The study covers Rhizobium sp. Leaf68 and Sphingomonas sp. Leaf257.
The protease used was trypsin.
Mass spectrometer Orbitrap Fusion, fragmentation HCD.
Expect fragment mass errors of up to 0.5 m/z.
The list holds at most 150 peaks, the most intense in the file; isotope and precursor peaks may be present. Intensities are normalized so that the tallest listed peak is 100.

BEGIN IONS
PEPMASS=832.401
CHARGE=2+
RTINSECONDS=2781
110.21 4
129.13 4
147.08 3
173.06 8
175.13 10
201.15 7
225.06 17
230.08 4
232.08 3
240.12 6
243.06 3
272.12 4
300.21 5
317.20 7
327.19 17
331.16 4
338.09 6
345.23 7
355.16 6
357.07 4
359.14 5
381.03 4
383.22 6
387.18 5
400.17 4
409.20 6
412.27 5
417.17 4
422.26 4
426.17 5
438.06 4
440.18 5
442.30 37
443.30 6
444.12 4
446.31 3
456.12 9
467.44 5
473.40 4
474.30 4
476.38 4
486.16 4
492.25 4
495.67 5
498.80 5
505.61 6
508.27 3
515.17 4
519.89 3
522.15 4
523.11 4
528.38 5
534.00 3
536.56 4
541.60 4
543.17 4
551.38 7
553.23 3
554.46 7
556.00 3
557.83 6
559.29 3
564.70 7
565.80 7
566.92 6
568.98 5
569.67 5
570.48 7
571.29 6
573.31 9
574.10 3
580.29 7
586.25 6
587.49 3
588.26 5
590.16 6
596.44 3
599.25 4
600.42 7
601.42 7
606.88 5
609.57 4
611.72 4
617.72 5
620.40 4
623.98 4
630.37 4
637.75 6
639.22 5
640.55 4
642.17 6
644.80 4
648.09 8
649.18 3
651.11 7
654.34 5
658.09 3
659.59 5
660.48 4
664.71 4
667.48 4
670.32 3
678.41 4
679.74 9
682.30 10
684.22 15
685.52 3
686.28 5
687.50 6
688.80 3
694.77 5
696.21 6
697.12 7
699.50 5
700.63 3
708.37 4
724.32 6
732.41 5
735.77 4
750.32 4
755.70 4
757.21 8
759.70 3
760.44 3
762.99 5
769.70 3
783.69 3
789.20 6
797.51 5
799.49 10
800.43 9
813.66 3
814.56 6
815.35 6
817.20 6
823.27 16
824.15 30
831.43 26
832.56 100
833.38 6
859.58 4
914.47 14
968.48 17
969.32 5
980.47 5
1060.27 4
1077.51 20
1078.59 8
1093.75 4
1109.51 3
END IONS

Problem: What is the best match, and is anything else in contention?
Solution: LSGSIEYDDNQPGLR (prob. 0.99)

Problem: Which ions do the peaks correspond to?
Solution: 175.13 -> y1 | 201.15 -> b2 | 230.08 -> a3 | 240.12 -> b3-H2O | 317.20 -> a4 | 327.19 -> b4-H2O or y3-H2O | 442.30 -> y4 | 443.30 -> y4 isotope | 559.29 -> a6 | 684.22 -> y6 | 750.32 -> b7 | 799.49 -> y7 | 823.27 -> prec-H2O^2 | 914.47 -> y8 | 980.47 -> b9 | 1077.51 -> y9 | 1078.59 -> y9 isotope

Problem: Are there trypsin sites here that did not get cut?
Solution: The peptide contains none.

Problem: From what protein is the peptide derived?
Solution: GAF domain-containing protein (HKX05_08015, A0A7Y7QSN0, Sphingomonas sanguinis), residues 695 to 709 (not unique: other genes encoding it, 3).